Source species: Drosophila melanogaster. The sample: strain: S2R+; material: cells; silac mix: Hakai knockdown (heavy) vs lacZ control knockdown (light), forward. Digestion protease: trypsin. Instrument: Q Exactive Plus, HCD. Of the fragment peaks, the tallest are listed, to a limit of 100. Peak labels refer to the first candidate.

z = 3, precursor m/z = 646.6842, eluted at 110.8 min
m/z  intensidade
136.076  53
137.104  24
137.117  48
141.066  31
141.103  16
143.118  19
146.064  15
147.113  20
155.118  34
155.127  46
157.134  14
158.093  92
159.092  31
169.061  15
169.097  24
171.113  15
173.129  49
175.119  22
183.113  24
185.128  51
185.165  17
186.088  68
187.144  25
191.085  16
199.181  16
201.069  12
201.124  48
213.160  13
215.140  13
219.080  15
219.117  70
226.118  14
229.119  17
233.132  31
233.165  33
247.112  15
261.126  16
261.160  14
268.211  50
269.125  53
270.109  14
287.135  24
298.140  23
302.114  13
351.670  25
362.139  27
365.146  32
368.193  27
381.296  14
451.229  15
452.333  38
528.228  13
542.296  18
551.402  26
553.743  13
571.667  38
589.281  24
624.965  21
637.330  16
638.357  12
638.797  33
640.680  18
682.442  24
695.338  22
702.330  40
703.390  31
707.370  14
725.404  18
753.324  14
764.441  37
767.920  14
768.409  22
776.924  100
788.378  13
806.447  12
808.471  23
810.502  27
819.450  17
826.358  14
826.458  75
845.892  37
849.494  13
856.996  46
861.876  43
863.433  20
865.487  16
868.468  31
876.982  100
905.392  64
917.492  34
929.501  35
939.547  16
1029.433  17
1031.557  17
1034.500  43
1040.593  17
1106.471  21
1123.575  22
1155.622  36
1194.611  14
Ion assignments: 776.92 = y13 2+; 876.98 = y15 2+; 158.09 = a2; 826.46 = y14 2+; 186.09 = b2; 269.13 = b3-H2O; 268.21 = y2; 137.12 = y1-H2O; 155.13 = y1; 452.33 = y4; 1155.62 = y10; 703.39 = y12 2+; 868.47 = y15-NH3 2+; 810.50 = y7; 368.19 = b4-H2O; 551.40 = y5; 682.44 = y6; 287.14 = b3; 768.41 = y13-NH3 2+; 640.68 = parent-H2O 3+; 1040.59 = y9; 939.55 = y8; 169.06 = b2-NH3; 767.92 = y13-H2O 2+; 381.30 = y3; 270.11 = b3-NH3
Leading candidate: NATVFNK(+8)DTEQMVAILK(+8)
Match probability: 99%
Calculated mass: 1937.0263 Da | Precursor mass error: +2.3 ppm | Cleavages seen: 14 of 16 | Taxon: Drosophila melanogaster | Order not shown by the fragments: N1-A2, N6-K7